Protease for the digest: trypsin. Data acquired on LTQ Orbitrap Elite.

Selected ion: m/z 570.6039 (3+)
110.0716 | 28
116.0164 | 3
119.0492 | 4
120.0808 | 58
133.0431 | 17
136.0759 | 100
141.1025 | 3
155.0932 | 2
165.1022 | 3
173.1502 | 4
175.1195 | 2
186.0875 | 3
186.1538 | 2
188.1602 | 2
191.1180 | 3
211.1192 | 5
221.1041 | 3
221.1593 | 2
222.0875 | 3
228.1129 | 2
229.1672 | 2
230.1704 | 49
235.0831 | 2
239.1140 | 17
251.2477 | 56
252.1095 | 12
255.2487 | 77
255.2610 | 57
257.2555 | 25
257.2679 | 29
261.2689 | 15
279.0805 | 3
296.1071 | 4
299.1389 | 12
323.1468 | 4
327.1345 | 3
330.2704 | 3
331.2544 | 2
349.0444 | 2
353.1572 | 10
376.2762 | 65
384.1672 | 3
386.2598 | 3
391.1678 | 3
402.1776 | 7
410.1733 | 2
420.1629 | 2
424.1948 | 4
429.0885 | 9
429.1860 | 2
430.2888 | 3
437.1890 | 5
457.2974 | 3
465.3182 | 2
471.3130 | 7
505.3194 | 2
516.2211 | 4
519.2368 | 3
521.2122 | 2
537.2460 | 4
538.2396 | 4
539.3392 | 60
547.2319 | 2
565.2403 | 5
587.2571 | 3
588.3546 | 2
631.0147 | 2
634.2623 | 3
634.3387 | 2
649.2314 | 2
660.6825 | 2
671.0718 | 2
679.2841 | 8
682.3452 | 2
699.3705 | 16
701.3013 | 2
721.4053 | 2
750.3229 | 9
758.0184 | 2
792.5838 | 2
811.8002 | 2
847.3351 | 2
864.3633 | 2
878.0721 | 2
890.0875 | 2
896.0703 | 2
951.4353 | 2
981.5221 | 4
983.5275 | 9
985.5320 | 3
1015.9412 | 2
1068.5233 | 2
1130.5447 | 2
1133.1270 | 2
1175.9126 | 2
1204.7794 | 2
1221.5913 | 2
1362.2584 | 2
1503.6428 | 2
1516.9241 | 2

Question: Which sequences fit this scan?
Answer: {"YYTHNANFC(+57.02)YK(+229.16)": "confident"}

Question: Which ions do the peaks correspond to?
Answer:
Imm-H	110.0716
Imm-F	120.0808
Imm-C(cam)	133.0431
Imm-Y	136.0759
cleaved tag	230.1704
a2	299.1389
internal-HNA	323.1468
b2	327.1345
internal-THN	353.1572
y1	376.2762
internal-YTH-H2O	384.1672
internal-YTH	402.1776
b3-H2O	410.1733
internal-THNA	424.1948
internal-HNAN	437.1890
internal-YTHN	516.2211
a4	537.2460
y2	539.3392
b4-H2O	547.2319
b4	565.2403
b5	679.2841
y3-NH3	682.3452
y3	699.3705
b6	750.3229
b7-NH3	847.3351
b7	864.3633

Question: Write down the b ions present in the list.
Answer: b2, b4, b5, b6 and b7.

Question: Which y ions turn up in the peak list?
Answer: y1, y2 and y3.

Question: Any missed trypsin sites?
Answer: There are none.